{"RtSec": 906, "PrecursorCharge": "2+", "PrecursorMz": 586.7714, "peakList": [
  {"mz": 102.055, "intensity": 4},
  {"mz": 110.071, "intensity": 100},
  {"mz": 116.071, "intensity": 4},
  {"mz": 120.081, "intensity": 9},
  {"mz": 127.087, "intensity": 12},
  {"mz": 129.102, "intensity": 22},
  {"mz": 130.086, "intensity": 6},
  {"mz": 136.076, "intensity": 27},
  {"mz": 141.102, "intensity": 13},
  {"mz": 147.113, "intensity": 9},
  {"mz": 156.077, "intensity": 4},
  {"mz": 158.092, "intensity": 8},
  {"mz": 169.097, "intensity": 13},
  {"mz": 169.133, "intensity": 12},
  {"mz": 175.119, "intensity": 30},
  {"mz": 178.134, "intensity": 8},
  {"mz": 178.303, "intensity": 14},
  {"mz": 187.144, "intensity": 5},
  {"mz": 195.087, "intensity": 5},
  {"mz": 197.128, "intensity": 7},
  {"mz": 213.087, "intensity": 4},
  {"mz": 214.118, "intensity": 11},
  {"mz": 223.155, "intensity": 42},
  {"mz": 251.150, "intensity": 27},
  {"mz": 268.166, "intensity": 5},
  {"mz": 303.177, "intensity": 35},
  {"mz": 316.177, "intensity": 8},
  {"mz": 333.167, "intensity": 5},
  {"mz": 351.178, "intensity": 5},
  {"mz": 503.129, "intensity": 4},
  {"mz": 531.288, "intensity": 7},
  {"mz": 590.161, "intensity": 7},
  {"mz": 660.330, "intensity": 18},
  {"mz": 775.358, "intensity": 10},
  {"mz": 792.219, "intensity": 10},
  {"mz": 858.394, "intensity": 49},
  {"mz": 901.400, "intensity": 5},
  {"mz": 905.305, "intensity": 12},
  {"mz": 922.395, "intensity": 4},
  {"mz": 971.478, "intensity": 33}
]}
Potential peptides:
1) HLM[+15.9949]DELDAGR - very strong
Chemical formula: C47H77N15O18S; Calculated monoisotopic mass: 1171.5292 Da; Intensity explained: 60%; Bond coverage: 6 of 9; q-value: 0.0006; Peptide ends: one end was not made by the enzyme
Matched peaks: 102.06 = immonium E, 110.07 = immonium H, 158.09 = y1-NH3, 175.12 = y1, 223.16 = a2, 251.15 = b2, 303.18 = y3, 531.29 = y5, 660.33 = y6, 775.36 = y7, 858.39 = y8-CH4SO, 922.40 = y8, 971.48 = y9-CH4SO

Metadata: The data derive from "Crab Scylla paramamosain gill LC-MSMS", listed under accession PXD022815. The sample is from Scylla paramamosain. Proteolytic enzyme: trypsin. Instrument = Orbitrap Fusion Lumos; fragmentation = HCD.